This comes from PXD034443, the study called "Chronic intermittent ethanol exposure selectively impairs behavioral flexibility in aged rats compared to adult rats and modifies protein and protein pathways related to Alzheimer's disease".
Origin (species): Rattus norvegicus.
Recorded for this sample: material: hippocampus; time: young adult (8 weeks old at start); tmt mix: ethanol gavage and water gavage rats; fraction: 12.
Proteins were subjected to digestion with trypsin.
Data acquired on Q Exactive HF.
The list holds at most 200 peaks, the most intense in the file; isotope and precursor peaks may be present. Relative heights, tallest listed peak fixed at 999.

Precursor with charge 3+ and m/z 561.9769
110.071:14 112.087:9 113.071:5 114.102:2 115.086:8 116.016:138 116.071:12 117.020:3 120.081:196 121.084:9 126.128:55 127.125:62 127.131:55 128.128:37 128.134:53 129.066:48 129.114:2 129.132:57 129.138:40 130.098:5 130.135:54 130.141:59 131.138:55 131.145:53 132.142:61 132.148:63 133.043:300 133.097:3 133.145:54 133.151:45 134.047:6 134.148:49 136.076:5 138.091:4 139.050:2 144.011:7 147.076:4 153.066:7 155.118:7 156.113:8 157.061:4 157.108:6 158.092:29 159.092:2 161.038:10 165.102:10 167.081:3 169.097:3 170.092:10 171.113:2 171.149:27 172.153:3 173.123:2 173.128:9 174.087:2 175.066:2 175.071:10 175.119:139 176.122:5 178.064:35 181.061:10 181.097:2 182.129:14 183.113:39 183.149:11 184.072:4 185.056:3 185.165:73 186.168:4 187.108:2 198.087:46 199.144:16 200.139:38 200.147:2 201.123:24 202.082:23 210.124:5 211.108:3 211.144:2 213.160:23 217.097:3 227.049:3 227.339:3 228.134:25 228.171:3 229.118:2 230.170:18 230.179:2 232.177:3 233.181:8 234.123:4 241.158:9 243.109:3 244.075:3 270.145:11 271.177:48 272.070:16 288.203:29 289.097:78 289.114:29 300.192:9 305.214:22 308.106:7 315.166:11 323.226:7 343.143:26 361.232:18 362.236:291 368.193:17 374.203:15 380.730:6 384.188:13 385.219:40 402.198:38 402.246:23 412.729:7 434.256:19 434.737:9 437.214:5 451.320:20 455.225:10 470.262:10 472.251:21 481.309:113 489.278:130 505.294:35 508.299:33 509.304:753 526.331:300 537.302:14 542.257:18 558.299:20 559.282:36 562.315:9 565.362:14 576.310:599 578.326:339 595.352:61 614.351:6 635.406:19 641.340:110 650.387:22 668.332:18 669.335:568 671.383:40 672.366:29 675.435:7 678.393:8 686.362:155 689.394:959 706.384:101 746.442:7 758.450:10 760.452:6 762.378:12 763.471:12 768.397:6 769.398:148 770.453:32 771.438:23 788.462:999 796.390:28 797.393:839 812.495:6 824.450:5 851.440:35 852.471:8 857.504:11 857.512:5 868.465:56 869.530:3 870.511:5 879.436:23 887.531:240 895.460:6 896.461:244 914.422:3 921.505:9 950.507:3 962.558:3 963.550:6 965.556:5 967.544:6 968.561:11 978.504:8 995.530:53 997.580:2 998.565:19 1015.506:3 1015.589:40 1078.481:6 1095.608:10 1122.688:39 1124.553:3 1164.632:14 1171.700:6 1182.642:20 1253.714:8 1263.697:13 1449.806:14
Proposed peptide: (+304.21)-GFC(+57.02)QVVISSNLR
ID confidence: 99%
Mods: a TMTpro tag on the N-terminus and carbamidomethylation on C3
Molecular formula: C67[13C]7H123N19[15N]2O21S
Calculated mass: 1682.9099 Da
Cleavages seen: 11 of 11
Source protein: Solute carrier family 12 member 5 (Slc12a5, Q63633)
Residues: 763-774
Residues whose order the peaks leave open: none
Labelled peaks: Imm-R-NH3 = 112.087; Imm-F = 120.081; Imm-F M+1 = 121.084; tag reporter = 126.128; tag reporter = 127.125; tag reporter = 127.131; tag reporter = 128.128; tag reporter = 128.134; Imm-R = 129.114; tag reporter = 129.132; tag reporter = 129.138; tag reporter = 130.135; tag reporter = 130.141; tag reporter = 131.138; tag reporter = 131.145; tag reporter = 132.142; tag reporter = 132.148; Imm-C(cam) = 133.043; tag reporter = 133.145; tag reporter = 133.151; tag reporter = 134.148; internal SS-CO = 147.076; internal SS-H2O = 157.061; y1-H2O = 157.108; y1-NH3 = 158.092; internal VV-CO = 171.149; internal VV-CO M+1 = 172.153; internal IS-CO = 173.128; internal SN-CO = 174.087; internal SS = 175.071; y1 = 175.119; y1 M+1 = 176.122; internal IS-H2O = 183.113; internal SN-H2O = 184.072; internal VI-CO = 185.165; internal VI-CO M+1 = 186.168; internal VV = 199.144; internal QV-CO = 200.139; internal VV M+1 = 200.147; internal IS = 201.123; internal SN = 202.082; internal VI = 213.160; internal QV = 228.134; y2-NH3 = 271.177; y2 = 288.203; internal C(+57.02)Q = 289.097; internal SSN = 289.114; internal VIS = 300.192; whole tag = 305.214; internal FC(+57.02) = 308.106; internal SNL = 315.166; b1 = 362.236; y3-NH3 = 385.219; internal ISSN = 402.198; y3 = 402.246; y4-NH3 = 472.251; a2 = 481.309; y4 = 489.278; y9++ = 508.299; b2 = 509.304; y5-H2O = 558.299; y5-NH3 = 559.282; y5 = 576.310; a3 = 641.340; b3 = 669.335; y6-H2O = 671.383; y6-NH3 = 672.366; y6 = 689.394; a4 = 769.398; y7-H2O = 770.453; y7-NH3 = 771.438; y7 = 788.462; b4 = 797.393; a5 = 868.465; y8-NH3 = 870.511; b5-NH3 = 879.436; y8 = 887.531; b5 = 896.461; b6-NH3 = 978.504; b6 = 995.530; y9-H2O = 997.580; y9-NH3 = 998.565; y9 = 1015.589